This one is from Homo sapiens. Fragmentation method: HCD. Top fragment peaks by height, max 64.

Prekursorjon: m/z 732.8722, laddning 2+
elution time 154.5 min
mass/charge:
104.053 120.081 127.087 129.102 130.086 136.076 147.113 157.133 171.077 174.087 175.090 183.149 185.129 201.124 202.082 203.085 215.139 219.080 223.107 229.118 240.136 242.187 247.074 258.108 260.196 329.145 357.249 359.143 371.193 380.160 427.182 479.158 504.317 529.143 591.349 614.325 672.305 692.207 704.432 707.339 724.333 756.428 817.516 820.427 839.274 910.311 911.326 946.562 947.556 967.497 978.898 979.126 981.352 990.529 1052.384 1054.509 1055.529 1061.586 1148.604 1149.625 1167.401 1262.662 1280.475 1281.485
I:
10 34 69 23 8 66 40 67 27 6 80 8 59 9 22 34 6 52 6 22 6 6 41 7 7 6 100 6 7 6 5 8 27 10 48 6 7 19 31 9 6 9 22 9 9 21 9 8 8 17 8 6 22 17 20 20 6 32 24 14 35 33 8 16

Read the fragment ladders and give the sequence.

Neutral precursor mass: 1463.730 Da, from m/z 732.8722 at charge 2+.

y ladder as read from the C-terminus, with water plus a proton (19.018) as the base:
y1 147.113: +128.095 = K
y2 260.196: +113.083 = L/I
y3 357.249: +97.053 = P
y4 504.317: +147.068 = F
y5 591.349: +87.032 = S
y6 704.432: +113.083 = L/I
y7 817.516: +113.084 = L/I
y8 946.562: +129.046 = E
y9 1061.586: +115.024 = D
y11 1262.662: +201.076 = tentatively N + S, order unknown
From: last y ion; to: whole peptide (MH+); difference: 202.08 = tentatively A + M, or D + S, order unknown

Combined: [202.08 Da][201.076 Da]DELLSFPLK. These steps give only the mass of each gap. Any L could be I.

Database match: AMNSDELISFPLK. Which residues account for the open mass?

AM weighs 202.078, for the gap of 202.08.
NS weighs 201.075, for the gap of 201.076.
Peptide mass: 1463.733 Da (calculated).

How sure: confident, 99%
Annotated peaks: {"147.113": "y1", "260.196": "y2", "357.249": "y3", "504.317": "y4", "591.349": "y5", "704.432": "y6", "817.516": "y7", "946.562": "y8", "1061.586": "y9", "1262.662": "y11", "203.085": "b2", "129.102": "y1-H2O", "130.086": "y1-NH3", "242.187": "y2-H2O", "175.090": "a2", "104.053": "immonium M", "120.081": "immonium F"}